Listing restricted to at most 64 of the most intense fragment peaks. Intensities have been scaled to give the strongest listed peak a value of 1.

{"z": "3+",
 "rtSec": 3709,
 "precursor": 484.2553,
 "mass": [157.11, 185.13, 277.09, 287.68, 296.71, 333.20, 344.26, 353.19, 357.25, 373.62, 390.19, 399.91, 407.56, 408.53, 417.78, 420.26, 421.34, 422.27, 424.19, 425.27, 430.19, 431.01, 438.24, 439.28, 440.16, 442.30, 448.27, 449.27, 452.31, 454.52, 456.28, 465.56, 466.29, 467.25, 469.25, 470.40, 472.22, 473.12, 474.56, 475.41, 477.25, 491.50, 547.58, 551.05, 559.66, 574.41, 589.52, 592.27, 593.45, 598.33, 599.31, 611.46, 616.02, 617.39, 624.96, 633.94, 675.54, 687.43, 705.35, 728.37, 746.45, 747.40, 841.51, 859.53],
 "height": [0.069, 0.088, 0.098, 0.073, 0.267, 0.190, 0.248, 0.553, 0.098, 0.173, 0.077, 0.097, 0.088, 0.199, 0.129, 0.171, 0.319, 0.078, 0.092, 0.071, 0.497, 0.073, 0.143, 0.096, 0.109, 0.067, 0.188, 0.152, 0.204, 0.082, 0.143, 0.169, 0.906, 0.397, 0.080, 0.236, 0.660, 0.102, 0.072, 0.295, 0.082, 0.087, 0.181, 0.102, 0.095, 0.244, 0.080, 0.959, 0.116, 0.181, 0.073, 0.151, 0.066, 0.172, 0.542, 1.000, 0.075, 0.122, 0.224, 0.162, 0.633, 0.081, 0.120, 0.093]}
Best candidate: ALATIFELN[Deamidated]GSASR (firm, 99%)
Mods: deamidation on N9; Theoretical neutral mass: 1449.7464 Da; Error: -1.6 ppm; Cleavages seen: 10 of 13; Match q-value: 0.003; Residues whose order the peaks leave open: A1-L2, A12-R14
Peak annotations: 333.20 is y3; 420.26 is y4; 477.25 is y5; 592.27 is y6; 296.71 is y6(2+); 705.35 is y7; 353.19 is y7(2+); 417.78 is y8(2+); 491.50 is y9(2+); 598.33 is y11(2+); 633.94 is y12(2+); 185.13 is b2; 357.25 is b4; 470.40 is b5; 617.39 is b6; 746.45 is b7; 859.53 is b8; 430.19 is b8(2+); 624.96 is y12-H2O(2+); 452.31 is b5-H2O; 728.37 is b7-H2O; 841.51 is b8-H2O; 421.34 is b8-H2O(2+); 442.30 is a5; 593.45 is y6 13C; 747.40 is b7 13C

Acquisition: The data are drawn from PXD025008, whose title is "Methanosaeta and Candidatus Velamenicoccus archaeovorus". Experimental condition: run type: fraction series; organism: Methanosaeta and Candidatus Velamenicoccus archaeovorus (enrichment culture); material: cells; medium: methanogenic medium with limonene as carbon source; extract: 10 000 S pellet (10kS cells); fraction: gel slice 01. Digested with trypsin. Instrument: LTQ Orbitrap Velos, CID. The fragment scans are low resolution (about ±0.5 m/z).